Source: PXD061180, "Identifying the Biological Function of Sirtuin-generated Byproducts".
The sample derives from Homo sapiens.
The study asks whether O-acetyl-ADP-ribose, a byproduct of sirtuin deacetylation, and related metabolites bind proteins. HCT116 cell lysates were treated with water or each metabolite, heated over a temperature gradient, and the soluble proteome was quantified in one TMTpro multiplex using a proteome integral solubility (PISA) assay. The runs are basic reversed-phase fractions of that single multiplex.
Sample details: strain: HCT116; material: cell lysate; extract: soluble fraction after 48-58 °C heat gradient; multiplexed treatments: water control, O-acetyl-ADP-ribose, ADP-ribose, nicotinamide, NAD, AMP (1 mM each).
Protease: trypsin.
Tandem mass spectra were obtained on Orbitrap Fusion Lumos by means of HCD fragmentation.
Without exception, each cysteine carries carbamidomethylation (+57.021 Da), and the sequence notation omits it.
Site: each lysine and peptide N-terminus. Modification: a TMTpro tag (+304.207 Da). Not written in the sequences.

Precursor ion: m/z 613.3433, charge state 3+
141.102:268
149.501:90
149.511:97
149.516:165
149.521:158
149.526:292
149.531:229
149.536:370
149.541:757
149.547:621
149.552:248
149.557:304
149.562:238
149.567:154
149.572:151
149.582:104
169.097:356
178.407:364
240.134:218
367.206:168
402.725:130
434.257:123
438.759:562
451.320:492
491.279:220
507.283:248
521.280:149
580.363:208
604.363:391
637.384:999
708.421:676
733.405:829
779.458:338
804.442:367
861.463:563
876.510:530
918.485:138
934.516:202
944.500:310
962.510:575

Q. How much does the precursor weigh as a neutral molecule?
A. Neutral mass = 3 × (m/z − 1.00728) = 1837.008 Da.

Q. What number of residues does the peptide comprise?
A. A total of 13 residues.

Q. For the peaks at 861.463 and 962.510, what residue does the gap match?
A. The spacing of 101.047 matches threonine (T), whose residue mass is 101.048.

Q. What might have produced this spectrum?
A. EGLEAGTPAAGEK, probability 0.99

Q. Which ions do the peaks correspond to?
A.
m/z 637.38: y3
m/z 733.41: b4
m/z 708.42: y4
m/z 962.51: b7
m/z 861.46: b6
m/z 438.76: y6++
m/z 876.51: y6
m/z 451.32: y1
m/z 604.36: b3
m/z 804.44: b5
m/z 169.10: internal PA
m/z 779.46: y5
m/z 944.50: b7-H2O
m/z 141.10: internal PA-CO
m/z 491.28: b2
m/z 240.13: internal PAA
m/z 580.36: y2
m/z 934.52: a7
m/z 434.26: b1